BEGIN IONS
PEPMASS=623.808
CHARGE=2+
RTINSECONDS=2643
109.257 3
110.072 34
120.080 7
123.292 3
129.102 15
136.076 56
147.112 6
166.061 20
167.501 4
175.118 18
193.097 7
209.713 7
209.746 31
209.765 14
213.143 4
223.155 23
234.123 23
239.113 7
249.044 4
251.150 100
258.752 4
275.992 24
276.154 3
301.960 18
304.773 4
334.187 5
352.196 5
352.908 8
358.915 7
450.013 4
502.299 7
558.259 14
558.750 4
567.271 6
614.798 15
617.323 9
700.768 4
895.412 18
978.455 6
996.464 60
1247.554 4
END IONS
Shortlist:
1. LHTYDDVVER, 99%
Mods: none; Chemical formula: C54H83N15O19; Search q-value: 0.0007; Measured neutral mass: 1245.601 Da; Order taken from the database: Y4-D5, V7-E9
Peak annotations: [(175.118, "y1"), (502.299, "y4"), (617.323, "y5"), (895.412, "y7"), (996.464, "y8"), (567.271, "y9^2+"), (251.150, "b2"), (352.196, "b3"), (978.455, "y8-H2O"), (558.259, "y9-H2O^2+"), (558.750, "y9-NH3^2+"), (334.187, "b3-H2O"), (223.155, "a2"), (614.798, "prec-H2O^2+"), (239.113, "internal-HT"), (110.072, "imm. H"), (136.076, "imm. Y")]

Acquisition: The sample is from Arabidopsis thaliana. Conditions of this sample: strain: Columbia-0; genotype: wild type. The digest was prepared with trypsin. Acquired on Q Exactive HF with HCD.